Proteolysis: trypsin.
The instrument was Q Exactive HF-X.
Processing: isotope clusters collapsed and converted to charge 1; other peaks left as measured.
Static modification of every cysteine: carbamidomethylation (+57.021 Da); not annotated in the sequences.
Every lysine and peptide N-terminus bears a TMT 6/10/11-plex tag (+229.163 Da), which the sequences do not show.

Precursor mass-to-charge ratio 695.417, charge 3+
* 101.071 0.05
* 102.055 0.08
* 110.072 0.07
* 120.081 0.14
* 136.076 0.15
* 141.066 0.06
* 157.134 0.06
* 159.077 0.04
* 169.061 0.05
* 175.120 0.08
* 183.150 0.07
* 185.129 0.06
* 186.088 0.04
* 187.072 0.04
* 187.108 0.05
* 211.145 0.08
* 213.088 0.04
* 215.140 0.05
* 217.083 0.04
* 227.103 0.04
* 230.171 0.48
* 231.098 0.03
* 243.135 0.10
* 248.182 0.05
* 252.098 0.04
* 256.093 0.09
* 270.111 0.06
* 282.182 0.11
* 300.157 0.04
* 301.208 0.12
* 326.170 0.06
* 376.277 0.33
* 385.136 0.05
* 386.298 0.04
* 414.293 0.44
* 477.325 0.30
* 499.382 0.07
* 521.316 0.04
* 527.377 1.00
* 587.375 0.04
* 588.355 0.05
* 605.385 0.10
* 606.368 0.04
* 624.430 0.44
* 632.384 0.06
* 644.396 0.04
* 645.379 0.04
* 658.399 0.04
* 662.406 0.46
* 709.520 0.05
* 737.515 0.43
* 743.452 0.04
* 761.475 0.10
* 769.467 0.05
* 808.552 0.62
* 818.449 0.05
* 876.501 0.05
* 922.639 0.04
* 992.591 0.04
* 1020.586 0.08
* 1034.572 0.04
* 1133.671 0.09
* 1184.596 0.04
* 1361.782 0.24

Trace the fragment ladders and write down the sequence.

Precursor: m/z 695.417; charge: 3+; neutral mass: 2083.229 Da.

Starting from water plus a proton (19.018), the y series reads from the C-terminus:
y1 376.277: +357.259 = K(+229.16)
y2 477.325: +101.048 = T
y3 605.385: +128.060 = Q
y4 662.406: +57.021 = G
y5 761.475: +99.069 = V
y6 876.501: +115.026 = D
y8 1034.572: +158.071 = possibly A + S, or G + T
The last y ion falls 1049.66 short of MH+, which corresponds to an open gap

b-ion series, N-terminus onward, starting at 1.007 (a proton):
b1 301.208: +300.201 = A with the terminal +229.16
b2 414.293: +113.085 = L/I
b3 527.377: +113.084 = L/I
b4 624.430: +97.053 = P
b5 737.515: +113.085 = L/I
b6 808.552: +71.037 = A

Across the two ladders, b 808.552 to the complement of y 1034.572: 242.12 = possibly E + L/I, or N + Q

Result: ALLPLA[gap 242.12][gap 158.071]DVGQTK, incomplete where a mass is shown. Leu and Ile weigh the same, so both are written L.

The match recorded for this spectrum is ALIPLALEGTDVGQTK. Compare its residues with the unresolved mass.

The gap of 242.12 is LE, calculated 242.127.
The gap of 158.071 is GT, calculated 158.069.
Its calculated mass is 2083.229 Da, and the precursor gives 2083.229.

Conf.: 0.99
What each peak is: 101.071 is Q immonium | 102.055 is E immonium | 141.066 is int(GT-H2O) | 157.134 is int(LA-CO) | 159.077 is int(GT) | 169.061 is int(EG-H2O) | 183.150 is int(IP-CO) | 185.129 is int(LA) | 186.088 is int(GQ) | 187.072 is int(EG) | 211.145 is int(IP) | 215.140 is int(LE-CO) | 217.083 is int(TD) | 230.171 is cleaved tag | 243.135 is int(LE) | 282.182 is int(PLA) | 300.157 is int(LEG) | 301.208 is b1 | 376.277 is y1 | 386.298 is a2 | 414.293 is b2 | 477.325 is y2 | 499.382 is a3 | 527.377 is b3 | 587.375 is y3-H2O | 588.355 is y3-NH3 | 605.385 is y3 | 624.430 is b4 | 644.396 is y4-H2O | 645.379 is y4-NH3 | 662.406 is y4 | 709.520 is a5 | 737.515 is b5 | 761.475 is y5 | 808.552 is b6 | 876.501 is y6 | 1034.572 is y8